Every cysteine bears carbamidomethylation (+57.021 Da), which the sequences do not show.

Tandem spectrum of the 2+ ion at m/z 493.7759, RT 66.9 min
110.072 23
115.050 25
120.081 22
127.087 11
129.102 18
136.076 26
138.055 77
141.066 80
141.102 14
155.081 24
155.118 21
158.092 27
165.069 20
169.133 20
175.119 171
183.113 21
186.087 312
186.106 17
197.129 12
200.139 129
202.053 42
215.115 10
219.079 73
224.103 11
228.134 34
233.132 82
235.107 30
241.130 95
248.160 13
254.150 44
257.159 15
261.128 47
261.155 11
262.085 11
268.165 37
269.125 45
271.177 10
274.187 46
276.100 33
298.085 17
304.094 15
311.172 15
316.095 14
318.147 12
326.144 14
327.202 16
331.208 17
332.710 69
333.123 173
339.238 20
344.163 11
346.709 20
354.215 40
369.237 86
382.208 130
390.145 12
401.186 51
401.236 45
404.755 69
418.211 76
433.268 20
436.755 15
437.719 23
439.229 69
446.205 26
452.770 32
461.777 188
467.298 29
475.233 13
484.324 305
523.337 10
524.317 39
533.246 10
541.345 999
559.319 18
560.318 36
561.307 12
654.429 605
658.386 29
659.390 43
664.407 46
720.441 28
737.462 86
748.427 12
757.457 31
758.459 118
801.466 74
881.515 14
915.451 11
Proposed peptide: GGAM(+15.99)LGPLVR - 99%
PTMs: oxidation on M4
Elemental formula: C42H75N13O12S
Mass error: -0.6 ppm
Share of listed intensity explained: 71%
Backbone bonds with an ion: 7 of 9
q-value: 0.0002
Neutral mass: 985.537 Da
Annotation:
115.050  b2
127.087  GP-CO internal
155.081  GP internal
158.092  a3
175.119  y1
186.087  b3
219.079  AM(+15.99) internal
233.132  M(+15.99)L-CO internal
257.159  y2-NH3
261.128  M(+15.99)L internal
268.165  LGP internal
269.125  b4-CH4SO
271.177  y5 2+
274.187  y2
276.100  GAM(+15.99) internal
318.147  M(+15.99)LG internal
333.123  b4
369.237  y7-CH4SO 2+
382.208  b5-CH4SO
401.236  y7 2+
404.755  y8-CH4SO 2+
418.211  a5
436.755  y8 2+
439.229  b6-CH4SO
446.205  b5
461.777  parent-CH4SO 2+
467.298  y4-NH3
484.324  y4
524.317  y5-NH3
541.345  y5
654.429  y6
737.462  y7-CH4SO
801.466  y7

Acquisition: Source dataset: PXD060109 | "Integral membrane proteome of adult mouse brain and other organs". Material from Mus musculus was analysed. Experimental condition: genotype: wild type; material: kidney; extract: integral membrane fraction (carbonate-extracted); time: adult. Digestion was done with trypsin.